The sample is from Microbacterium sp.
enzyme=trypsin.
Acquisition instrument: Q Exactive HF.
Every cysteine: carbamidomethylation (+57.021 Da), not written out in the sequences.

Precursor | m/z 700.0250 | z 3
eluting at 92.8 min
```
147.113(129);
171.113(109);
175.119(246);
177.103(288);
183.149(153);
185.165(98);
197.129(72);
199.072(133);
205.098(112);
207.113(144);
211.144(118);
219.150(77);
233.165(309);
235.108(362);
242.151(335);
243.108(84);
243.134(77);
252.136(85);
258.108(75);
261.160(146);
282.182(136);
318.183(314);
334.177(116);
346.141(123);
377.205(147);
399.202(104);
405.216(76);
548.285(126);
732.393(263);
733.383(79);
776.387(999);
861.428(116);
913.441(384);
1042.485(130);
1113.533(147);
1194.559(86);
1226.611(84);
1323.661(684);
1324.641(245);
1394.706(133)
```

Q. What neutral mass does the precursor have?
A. 2097.053 Da, found by subtracting 1.00728 from the m/z and multiplying the difference by 3.

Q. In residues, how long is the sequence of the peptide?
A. 19 residues.

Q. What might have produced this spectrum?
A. AGIESFVAPLAEHPGWFNR - confident

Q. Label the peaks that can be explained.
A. internal-GI at 171.113, y1 at 175.119, internal-PL-CO at 183.149, internal-SF-CO at 207.113, internal-PL at 211.144, internal-SF at 235.108, b3 at 242.151, internal-IE at 243.134, internal-APL at 282.182, internal-FVA at 318.183, internal-SFV at 334.177, internal-SFVA at 405.216, internal-PLAEH at 548.285, y6 at 776.387, y7 at 913.441, y8 at 1042.485, y9 at 1113.533, y10 at 1226.611, y11 at 1323.661, y12 at 1394.706

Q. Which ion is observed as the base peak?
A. Peak m/z 776.387 -> y6: the last 6 residues (PGWFNR), charge 1+.